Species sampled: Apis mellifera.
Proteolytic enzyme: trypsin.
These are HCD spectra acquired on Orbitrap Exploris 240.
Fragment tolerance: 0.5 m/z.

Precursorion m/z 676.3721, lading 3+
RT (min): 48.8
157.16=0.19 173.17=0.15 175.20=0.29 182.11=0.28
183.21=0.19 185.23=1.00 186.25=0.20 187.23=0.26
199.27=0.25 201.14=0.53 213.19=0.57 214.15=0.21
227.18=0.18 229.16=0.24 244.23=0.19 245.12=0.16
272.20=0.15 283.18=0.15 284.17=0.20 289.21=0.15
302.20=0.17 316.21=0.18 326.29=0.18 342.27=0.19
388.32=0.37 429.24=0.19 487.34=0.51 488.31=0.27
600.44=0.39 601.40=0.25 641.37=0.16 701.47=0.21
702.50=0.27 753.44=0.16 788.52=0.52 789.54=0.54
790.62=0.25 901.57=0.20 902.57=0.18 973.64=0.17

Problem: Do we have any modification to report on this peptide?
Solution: None.

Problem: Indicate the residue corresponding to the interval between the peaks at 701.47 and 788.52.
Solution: The difference is 87.05, which corresponds to serine (S), residue mass 87.03.

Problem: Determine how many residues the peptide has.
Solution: The peptide has 19 residues.

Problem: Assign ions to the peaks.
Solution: y1 +R at 175.20; y2 +N at 289.21; y3 +V at 388.32; y4 +V at 487.34; y4^2 at 244.23; y5 +L at 600.44; y6 +T at 701.47; y7 +S at 788.52; y8 +L at 901.57; b2 +VI at 213.19; b3 +I at 326.29; b6 +AED at 641.37; y1-H2O at 157.16; y2-NH3 at 272.20; a2 at 185.23

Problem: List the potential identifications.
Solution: VIIAEDIDGEALSTLVVNR - high, 99%

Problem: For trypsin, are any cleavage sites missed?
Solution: Count: 0.

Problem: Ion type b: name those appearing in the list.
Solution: b2, b3 and b6.